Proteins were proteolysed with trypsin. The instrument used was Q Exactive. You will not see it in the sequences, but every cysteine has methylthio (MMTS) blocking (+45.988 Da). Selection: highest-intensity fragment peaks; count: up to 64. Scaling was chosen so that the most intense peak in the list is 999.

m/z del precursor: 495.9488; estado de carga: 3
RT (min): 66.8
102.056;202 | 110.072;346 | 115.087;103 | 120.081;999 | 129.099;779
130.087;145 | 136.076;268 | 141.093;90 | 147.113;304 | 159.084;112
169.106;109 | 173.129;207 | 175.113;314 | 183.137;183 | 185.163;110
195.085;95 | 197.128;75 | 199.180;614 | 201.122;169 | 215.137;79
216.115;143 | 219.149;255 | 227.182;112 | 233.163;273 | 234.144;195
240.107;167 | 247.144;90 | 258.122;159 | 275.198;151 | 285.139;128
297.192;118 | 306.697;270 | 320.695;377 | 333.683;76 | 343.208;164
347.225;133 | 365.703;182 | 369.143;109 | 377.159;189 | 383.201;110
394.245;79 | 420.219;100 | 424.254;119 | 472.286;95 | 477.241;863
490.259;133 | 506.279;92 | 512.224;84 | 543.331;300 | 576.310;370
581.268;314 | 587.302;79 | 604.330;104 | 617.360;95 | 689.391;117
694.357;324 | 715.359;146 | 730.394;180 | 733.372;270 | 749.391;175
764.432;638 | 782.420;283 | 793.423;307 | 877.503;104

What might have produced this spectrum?
FVKPAPIEQELSK - 99%

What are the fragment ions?
E immonium = 102.056; F immonium = 120.081; y1-NH3 = 130.087; y1 = 147.113; a2 = 219.149; y2 = 234.144; b2 = 247.144; internal-KPA = 297.192; b6(2+) = 320.695; y3 = 347.225; internal-KPAP = 394.245; b4 = 472.286; b5 = 543.331; y5-NH3 = 587.302; y5 = 604.330; y6-H2O = 715.359; y6 = 733.372

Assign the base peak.
Identity of m/z 120.081: F immonium - the immonium ion of phenylalanine.

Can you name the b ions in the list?
b2, b4, b5 and b6.

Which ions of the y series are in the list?
y1, y2, y3, y5 and y6.